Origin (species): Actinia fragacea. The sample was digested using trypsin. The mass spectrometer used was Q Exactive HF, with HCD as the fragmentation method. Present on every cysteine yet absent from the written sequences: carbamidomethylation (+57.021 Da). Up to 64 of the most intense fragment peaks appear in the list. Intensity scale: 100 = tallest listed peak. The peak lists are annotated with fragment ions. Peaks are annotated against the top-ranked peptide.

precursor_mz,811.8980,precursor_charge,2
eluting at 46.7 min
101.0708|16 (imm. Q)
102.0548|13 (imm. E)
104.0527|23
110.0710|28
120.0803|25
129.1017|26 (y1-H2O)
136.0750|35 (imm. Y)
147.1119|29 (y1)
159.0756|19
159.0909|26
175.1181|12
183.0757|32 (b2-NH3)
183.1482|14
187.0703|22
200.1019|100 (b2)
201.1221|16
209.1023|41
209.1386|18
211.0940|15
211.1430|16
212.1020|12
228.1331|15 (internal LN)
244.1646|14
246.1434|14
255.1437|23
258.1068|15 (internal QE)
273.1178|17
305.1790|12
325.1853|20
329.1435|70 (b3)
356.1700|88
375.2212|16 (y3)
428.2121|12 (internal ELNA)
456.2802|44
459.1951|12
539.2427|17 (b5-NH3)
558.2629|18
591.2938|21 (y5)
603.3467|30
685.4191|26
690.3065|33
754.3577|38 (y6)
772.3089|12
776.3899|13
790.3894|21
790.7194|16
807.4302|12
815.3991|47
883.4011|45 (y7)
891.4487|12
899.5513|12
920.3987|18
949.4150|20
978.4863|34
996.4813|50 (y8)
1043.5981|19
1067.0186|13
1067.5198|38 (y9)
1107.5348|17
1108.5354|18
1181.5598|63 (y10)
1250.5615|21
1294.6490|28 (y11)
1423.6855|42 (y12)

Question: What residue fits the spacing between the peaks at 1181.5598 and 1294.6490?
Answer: The gap equals 113.0892 and corresponds to leucine or isoleucine (L/I), which has a residue mass of 113.0841.

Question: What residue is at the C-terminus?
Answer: K (lysine).

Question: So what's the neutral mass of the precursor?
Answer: Computed: 1621.781 Da. Method: (m/z − 1.00728) × 2.

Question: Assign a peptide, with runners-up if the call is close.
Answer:
1. AQELNALEYSEIDK	0.99

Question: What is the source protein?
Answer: Alpha-actinin-1-like (LOC116297027, A0A6P8HXB0, Actinia tenebrosa), residues 453 to 466.

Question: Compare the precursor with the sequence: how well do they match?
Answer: The calculated m/z equals 811.8990; accordingly, the error equals -1.3 ppm.